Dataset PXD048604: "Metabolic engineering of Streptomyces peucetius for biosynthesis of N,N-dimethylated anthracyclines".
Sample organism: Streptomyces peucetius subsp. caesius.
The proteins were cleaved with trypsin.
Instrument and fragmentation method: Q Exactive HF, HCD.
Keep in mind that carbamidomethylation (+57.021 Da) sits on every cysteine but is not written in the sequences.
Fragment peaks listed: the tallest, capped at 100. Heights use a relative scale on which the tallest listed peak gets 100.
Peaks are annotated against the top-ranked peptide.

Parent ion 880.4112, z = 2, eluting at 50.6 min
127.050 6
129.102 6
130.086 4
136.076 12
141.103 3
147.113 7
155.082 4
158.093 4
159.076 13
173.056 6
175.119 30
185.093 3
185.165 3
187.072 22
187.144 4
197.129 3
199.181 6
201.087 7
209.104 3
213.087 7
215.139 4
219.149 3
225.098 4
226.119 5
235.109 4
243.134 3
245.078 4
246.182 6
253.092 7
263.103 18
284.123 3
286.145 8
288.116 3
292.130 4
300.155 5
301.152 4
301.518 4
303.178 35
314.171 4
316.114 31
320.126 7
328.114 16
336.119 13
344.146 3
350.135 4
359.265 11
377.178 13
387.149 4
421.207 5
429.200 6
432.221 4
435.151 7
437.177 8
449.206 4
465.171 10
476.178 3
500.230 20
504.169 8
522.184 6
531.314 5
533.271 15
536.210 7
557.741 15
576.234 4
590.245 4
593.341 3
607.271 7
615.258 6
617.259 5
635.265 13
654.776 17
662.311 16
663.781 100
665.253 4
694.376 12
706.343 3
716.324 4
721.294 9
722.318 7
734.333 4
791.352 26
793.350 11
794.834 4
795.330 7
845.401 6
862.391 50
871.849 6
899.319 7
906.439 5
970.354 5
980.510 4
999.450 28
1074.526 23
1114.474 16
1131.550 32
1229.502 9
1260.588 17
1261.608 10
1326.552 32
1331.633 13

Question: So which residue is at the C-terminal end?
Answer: Arginine, written R.

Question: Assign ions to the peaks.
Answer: y1 (175.119), y3 (377.178), y6 (722.318), y7 (793.350), y8 (906.439), y10 (1074.526), y11 (1131.550), y12 (1260.588), y13 (1331.633), b2 (187.072), b3 (316.114), b4 (429.200), b5 (500.230), y1-NH3 (158.093), a2 (159.076), a3 (288.116), internal-GPA (226.119), internal-EGP (284.123), internal-AEL (314.171)

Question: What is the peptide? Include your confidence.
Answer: DAELAEGPALAMVDSDR
Match confidence: 99%

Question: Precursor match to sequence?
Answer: The calculated value is m/z 880.4120, and the resulting error is -0.9 ppm.